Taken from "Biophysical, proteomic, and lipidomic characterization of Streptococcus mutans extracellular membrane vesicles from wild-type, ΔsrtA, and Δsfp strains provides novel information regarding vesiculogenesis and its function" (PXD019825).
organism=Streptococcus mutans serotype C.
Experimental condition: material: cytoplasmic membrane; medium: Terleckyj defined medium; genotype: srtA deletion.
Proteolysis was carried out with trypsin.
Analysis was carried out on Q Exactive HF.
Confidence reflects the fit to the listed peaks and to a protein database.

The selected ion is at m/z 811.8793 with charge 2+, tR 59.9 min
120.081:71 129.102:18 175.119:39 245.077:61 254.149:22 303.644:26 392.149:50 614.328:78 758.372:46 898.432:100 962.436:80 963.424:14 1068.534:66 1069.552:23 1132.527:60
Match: EDFVGIGM[Oxidation]GSPGAVDR 0.90
Backbone bonds with an ion: 7 of 15 | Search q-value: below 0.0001 | Measured neutral mass: 1621.744 Da
Fragment annotation: 175.119 is y1 +R, 614.328 is y6, 758.372 is y8 +GS, 962.436 is y10 +GM[Oxidation], 1132.527 is y12 +GI, 245.077 is b2 +ED, 392.149 is b3 +F, 898.432 is y10-64, 120.081 is immonium F